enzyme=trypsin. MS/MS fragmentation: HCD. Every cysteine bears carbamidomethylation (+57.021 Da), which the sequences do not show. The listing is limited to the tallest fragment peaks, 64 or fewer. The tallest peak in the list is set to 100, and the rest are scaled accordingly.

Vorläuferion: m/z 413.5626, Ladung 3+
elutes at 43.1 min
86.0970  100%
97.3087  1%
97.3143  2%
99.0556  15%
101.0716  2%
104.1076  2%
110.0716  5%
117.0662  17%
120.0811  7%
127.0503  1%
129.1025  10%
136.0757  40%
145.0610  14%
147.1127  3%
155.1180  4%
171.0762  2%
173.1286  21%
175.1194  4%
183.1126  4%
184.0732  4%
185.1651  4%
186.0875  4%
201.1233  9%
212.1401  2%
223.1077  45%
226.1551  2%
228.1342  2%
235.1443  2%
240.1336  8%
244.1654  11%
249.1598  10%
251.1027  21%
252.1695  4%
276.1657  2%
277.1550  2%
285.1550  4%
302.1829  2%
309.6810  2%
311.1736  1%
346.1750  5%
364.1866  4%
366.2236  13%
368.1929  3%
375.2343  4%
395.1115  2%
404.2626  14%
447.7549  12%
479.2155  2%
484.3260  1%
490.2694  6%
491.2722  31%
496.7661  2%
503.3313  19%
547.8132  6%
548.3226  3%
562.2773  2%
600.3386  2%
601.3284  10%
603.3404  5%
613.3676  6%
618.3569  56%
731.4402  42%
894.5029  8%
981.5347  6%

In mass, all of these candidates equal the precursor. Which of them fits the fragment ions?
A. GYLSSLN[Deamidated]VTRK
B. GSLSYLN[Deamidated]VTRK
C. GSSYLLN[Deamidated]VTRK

B, i.e. GSLSYLN[Deamidated]VTRK. The matched b and y ions number 8 for A, 14 for B and 10 for C.

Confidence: 99%
Assigned peaks: imm L/I = 86.10, a2 = 117.07, b2-H2O = 127.05, y1-H2O = 129.10, imm Y = 136.08, b2 = 145.06, y1 = 147.11, internal SL-CO = 173.13, internal SL-H2O = 183.11, internal SL = 201.12, internal SY-CO = 223.11, b3-H2O = 240.13, internal YL-CO = 249.16, internal SY = 251.10, y4^2 = 252.17, internal YL = 277.16, y5^2 = 309.68, internal LSY-H2O = 346.18, internal LSY = 364.19, y6^2 = 366.22, y3 = 404.26, y7^2 = 447.75, internal SYLN[Deamidated] = 479.22, y8^2 = 491.27, y4 = 503.33, y9^2 = 547.81, y5-NH3 = 601.33, y5 = 618.36, y6 = 731.44, y7 = 894.50, y8 = 981.53